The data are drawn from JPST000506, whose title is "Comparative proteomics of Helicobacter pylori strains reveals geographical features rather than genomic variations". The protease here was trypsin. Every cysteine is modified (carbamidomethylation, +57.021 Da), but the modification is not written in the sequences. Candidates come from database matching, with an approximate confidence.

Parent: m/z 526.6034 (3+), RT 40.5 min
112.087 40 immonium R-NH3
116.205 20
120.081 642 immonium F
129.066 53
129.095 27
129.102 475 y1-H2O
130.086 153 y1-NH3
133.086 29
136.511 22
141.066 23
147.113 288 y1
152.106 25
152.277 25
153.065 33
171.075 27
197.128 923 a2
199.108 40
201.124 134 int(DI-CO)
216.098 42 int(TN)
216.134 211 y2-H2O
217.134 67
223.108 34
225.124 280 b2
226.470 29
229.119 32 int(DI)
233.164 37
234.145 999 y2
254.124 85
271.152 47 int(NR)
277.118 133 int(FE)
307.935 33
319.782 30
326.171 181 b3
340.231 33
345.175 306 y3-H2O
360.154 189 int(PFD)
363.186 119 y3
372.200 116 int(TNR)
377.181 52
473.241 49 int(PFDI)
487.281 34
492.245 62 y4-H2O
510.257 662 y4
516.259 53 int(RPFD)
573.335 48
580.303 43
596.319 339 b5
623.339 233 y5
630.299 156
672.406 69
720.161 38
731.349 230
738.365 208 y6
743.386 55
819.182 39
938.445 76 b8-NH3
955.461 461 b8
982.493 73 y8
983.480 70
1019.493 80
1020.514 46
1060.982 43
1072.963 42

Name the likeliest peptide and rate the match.
[-17.0265]-QLTNRPFDIFESK (firm, 99%)

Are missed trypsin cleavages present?
No, none.

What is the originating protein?
Small ribosomal subunit protein bS1 (EGM89_06875, A0AB74KRC1, Helicobacter pylori), residues 360 to 372.

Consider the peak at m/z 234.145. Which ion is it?
m/z 234.145 is labelled y2, which refers to the last 2 residues (SK), charge 1+.